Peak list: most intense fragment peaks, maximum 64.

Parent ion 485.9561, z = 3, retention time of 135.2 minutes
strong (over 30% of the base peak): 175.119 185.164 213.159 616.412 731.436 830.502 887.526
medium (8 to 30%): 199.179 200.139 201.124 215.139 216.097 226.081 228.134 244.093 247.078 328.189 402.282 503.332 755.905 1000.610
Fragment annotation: 175.12 = y1+ | 185.16 = a2+ | 200.14 = internal NL-CO | 213.16 = b2+ | 215.14 = internal LT | 216.10 = internal EN-CO | 226.08 = internal EN-H2O | 228.13 = internal NL | 244.09 = internal EN | 402.28 = y3+ | 503.33 = y4+ | 616.41 = y5+ | 731.44 = y6+ | 830.50 = y7+ | 887.53 = y8+ | 1000.61 = y9+
Possible sequences:
1. VLENLGVDLTKVR: 99%
Molecular formula: C64H114N18O20
Backbone bonds with an ion: 9 of 12
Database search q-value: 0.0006
Observed mass: 1454.846 Da
Order not fixed by the main ion series: V1-L2, E3-N4, K11-V12

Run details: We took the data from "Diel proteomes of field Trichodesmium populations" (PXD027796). Recorded for this sample: organism: Trichodesmium; material: colonies of mixed morphology; setting: open ocean surface, subtropical Atlantic; extract: SDS protein extract, tryptic digest. Digest: trypsin. Measurements were performed with Q Exactive HF as the instrument.